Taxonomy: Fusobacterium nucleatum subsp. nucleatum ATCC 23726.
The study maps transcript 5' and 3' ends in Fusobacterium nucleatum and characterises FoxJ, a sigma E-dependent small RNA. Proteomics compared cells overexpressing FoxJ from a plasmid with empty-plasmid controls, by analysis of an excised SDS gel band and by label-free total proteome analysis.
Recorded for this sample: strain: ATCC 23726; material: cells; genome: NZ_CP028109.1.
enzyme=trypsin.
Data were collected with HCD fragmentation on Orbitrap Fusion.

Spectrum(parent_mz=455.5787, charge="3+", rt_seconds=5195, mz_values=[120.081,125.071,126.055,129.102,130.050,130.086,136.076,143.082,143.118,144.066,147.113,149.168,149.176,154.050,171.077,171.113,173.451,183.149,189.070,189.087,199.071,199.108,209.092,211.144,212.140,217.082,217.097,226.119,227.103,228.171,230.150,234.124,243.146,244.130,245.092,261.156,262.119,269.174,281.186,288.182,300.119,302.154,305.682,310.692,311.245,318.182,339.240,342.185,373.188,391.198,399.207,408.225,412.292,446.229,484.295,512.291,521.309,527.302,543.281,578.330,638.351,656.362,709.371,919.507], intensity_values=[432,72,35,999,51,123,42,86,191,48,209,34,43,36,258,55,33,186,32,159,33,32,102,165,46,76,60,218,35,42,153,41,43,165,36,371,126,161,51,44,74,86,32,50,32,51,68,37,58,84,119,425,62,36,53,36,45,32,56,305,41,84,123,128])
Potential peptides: {"N[Deamidated]TTKPLMGIFNK": "very high, 98%"}
Elemental formula: C61H101N15O18S | Error: -2.0 ppm | Bonds covered: 9 of 11 | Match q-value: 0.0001 | Taxon: Fusobacterium nucleatum | Measured neutral mass: 1363.714 Da
Assigned peaks: 129.102 y1-H2O+; 120.081 imm F; 408.225 y3+; 261.156 y2+; 578.330 y5+; 147.113 y1+; 143.118 internal GI-CO; 183.149 internal PL-CO; 211.144 internal PL; 244.130 y2-NH3+; 189.087 a2+; 230.150 internal TK; 919.507 y8+; 262.119 internal FN; 130.086 y1-NH3+; 709.371 y6+; 399.207 internal PLMG; 302.154 internal LMG; 656.362 b6+; 391.198 y3-NH3+; 217.082 b2+; 300.119 b3-H2O+; 339.240 internal KPL; 543.281 b5+; 171.113 internal GI; 318.182 internal GIF; 212.140 internal TK-H2O; 521.309 y4+; 243.146 y2-H2O+; 234.124 internal FN-CO; 638.351 b6-H2O+; 342.185 internal PLM; 446.229 b4+; 512.291 internal PLMGI; 199.071 b2-H2O+; 189.070 internal MG